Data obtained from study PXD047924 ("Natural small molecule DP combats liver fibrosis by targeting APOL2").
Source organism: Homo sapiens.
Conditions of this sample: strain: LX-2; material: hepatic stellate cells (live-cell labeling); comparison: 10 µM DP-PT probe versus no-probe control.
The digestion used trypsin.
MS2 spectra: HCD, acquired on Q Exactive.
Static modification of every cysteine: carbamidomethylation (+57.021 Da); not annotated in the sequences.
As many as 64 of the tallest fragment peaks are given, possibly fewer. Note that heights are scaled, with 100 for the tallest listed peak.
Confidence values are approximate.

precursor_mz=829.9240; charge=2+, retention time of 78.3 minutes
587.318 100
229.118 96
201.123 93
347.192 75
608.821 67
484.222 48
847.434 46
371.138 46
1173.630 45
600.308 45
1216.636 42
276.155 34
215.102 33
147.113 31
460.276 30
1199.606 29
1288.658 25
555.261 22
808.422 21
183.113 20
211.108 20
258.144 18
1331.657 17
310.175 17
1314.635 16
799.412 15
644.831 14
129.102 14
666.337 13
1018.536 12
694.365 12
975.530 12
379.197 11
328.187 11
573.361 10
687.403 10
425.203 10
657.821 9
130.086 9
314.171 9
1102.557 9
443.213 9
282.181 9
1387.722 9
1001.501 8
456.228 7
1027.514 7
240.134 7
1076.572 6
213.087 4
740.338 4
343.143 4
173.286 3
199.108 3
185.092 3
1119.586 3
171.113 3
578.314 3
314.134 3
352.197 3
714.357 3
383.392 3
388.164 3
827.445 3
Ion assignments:
y1-H2O 129.10
y1-NH3 130.09
y1 147.11
internal PT-CO 171.11
internal DP-CO 185.09
internal PT 199.11
a2 201.12
b2-H2O 211.11
internal DP 213.09
internal VD 215.10
b2 229.12
y2-H2O 258.14
y2 276.16
b3-H2O 310.18
internal DPT 314.13
internal VVD 314.17
b3 328.19
y3 347.19
internal CNL 388.16
b4-H2O 425.20
b4 443.21
y4 460.28
y5 573.36
y10-NH3²⁺ 600.31
y10²⁺ 608.82
y11-NH3²⁺ 657.82
y11²⁺ 666.34
y6 687.40
y7 847.43
y8-NH3 1001.50
y8 1018.54
y9-NH3 1102.56
y9 1119.59
y10-NH3 1199.61
y10 1216.64
y11-NH3 1314.64
y11 1331.66
Best candidate: EVVDPTK(carb)CNLLAEK (fairly confident, 90%)
Modifications: carbamylation on K7; Chemical formula: C70H119N19O25S; Calculated mass: 1657.8345 Da; Precursor mass error: -0.6 ppm; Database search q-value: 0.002; Taxon: Bos taurus